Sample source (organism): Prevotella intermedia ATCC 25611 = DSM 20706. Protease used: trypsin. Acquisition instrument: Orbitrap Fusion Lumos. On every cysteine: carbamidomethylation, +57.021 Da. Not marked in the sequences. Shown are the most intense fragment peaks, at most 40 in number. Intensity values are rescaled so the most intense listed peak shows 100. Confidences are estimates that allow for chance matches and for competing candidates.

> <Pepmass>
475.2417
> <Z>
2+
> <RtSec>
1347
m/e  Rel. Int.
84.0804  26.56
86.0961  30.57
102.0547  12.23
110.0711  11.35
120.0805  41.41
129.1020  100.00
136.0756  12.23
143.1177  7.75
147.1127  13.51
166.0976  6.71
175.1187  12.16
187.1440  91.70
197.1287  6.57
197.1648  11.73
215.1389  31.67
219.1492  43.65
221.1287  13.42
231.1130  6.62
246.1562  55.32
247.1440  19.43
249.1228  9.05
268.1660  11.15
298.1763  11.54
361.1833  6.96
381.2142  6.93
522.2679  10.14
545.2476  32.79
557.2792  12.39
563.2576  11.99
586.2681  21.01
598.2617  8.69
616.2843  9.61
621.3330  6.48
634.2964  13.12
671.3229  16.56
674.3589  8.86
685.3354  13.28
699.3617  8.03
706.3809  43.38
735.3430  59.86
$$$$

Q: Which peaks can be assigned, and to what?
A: y1 +R at 175.1187, y2 +A at 246.1562, y3 +D at 361.1833, y4 +W[+15.9949] at 563.2576, y5 +A at 634.2964, y6 +T at 735.3430, b2 +TL at 215.1389, y4-H2O at 545.2476, y5-H2O at 616.2843, b2-H2O at 197.1287, b3-H2O at 298.1763, a2 at 187.1440, imm. L/I at 86.0961

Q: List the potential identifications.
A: TLTAW[+15.9949]DAR
How sure: 90%

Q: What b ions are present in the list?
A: b2.

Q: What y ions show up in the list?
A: y1, y2, y3, y4, y5 and y6.